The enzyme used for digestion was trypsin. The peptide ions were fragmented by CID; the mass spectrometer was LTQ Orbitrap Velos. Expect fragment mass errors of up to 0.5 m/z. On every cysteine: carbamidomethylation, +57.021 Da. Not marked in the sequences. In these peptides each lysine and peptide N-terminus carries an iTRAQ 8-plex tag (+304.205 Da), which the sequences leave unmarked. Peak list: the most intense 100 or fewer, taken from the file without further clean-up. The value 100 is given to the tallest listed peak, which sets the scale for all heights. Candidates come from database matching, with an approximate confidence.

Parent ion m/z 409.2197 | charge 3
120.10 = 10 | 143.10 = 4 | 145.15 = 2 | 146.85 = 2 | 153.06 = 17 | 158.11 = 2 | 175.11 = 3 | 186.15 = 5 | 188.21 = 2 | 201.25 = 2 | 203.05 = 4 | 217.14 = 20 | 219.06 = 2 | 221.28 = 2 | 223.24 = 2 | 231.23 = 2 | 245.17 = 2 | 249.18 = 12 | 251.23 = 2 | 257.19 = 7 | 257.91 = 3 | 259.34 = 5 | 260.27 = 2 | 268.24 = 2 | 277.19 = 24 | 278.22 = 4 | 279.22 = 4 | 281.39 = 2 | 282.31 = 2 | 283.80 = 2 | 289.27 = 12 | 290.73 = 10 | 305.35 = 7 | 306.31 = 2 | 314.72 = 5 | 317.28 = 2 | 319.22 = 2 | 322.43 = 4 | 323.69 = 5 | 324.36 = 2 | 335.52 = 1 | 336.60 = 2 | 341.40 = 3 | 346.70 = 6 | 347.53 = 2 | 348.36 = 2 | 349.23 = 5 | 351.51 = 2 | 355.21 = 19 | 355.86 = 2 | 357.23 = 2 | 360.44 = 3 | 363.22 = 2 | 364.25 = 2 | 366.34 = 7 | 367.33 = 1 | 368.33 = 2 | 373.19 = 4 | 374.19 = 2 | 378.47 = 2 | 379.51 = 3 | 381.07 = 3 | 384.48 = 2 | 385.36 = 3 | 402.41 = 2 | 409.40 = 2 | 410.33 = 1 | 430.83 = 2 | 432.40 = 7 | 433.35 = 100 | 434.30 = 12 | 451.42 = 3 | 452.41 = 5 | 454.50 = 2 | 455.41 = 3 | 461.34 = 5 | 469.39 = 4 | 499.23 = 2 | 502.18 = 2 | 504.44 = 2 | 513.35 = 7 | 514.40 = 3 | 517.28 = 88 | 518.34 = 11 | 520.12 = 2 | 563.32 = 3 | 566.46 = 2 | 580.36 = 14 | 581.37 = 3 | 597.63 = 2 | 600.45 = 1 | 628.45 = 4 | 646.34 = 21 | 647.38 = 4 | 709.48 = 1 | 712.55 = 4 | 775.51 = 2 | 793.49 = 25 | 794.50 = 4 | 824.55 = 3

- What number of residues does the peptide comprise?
  Number of residues: 7.

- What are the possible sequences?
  {"QFEDLNR": "firm, 98%"}

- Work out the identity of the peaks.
  175.11 is y1, 217.14 is b1^2, 289.27 is y2, 290.73 is b2^2, 323.69 is y5^2, 355.21 is b3^2, 433.35 is b1, 434.30 is b1 M+1, 517.28 is y4, 518.34 is y4 M+1, 563.32 is b2-NH3, 580.36 is b2, 581.37 is b2 M+1, 646.34 is y5, 647.38 is y5 M+1, 793.49 is y6, 794.50 is y6 M+1, 824.55 is b4

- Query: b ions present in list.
  b1, b2, b3 and b4.